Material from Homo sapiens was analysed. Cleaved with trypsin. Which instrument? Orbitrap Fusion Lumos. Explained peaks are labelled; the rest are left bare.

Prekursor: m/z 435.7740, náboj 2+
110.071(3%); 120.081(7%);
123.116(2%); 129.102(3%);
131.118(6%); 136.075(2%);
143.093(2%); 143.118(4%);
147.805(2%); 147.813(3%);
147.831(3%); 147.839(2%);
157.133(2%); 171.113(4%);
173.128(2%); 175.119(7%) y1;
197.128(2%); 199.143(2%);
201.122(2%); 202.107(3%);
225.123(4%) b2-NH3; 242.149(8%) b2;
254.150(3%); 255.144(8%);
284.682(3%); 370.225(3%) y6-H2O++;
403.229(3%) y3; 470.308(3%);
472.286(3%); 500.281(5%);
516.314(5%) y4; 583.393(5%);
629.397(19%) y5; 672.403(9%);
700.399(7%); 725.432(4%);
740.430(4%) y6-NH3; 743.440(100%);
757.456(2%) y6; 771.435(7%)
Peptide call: LQILS[Formyl]LR 85% or something else 15%
Mods: formylation on S5
Molecular formula: C39H71N11O11
Calculated mass: 869.5335 Da
Matched intensity: 20%
Protein: Ras suppressor protein 1 (RSU1, Q15404)
Position in protein: 159-165
Protein's organism: Homo sapiens
Precursor neutral mass: 869.533 Da
Residues whose order the peaks leave open: S5-L6